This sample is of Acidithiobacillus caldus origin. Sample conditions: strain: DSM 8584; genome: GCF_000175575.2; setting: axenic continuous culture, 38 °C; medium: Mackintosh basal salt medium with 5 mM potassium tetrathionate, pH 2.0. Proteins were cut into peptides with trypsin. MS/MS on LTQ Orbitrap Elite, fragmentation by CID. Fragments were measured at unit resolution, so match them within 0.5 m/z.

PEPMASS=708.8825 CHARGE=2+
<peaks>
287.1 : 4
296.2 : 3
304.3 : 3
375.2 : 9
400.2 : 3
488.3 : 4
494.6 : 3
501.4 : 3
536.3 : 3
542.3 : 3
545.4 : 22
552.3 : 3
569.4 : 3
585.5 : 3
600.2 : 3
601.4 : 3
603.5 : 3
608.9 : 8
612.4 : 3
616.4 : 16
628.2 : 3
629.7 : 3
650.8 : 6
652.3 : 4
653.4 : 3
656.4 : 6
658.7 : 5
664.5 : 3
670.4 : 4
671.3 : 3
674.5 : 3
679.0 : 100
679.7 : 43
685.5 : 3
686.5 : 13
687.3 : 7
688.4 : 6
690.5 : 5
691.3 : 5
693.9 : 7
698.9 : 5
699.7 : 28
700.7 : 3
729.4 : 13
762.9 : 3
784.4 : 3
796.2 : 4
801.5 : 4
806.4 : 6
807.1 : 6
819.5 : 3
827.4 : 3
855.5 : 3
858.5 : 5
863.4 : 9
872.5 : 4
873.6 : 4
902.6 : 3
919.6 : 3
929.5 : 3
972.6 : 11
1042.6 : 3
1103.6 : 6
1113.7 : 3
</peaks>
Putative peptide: ISLMNELAGLAER
P(correct): 99%
Modified residues: none
Molecular formula: C60H105N17O20S
Calculated monoisotopic mass: 1415.7442 Da
Mass error: +4.4 ppm
Explained intensity: 34%
Bond coverage: 10 of 12
Order not shown by the fragments: I1-S2, E12-R13
Fragment matches: 296.2 b3-H2O, 304.3 y2, 375.2 y3, 488.3 y4, 542.3 b5-NH3, 545.4 y5, 608.9 y11++, 616.4 y6, 670.4 b6-H2O, 699.7 p-H2O++, 729.4 y7, 784.4 b7-NH3, 801.5 b7, 855.5 b8-NH3, 858.5 y8, 872.5 b8, 929.5 b9, 972.6 y9, 1042.6 b10, 1103.6 y10, 1113.7 b11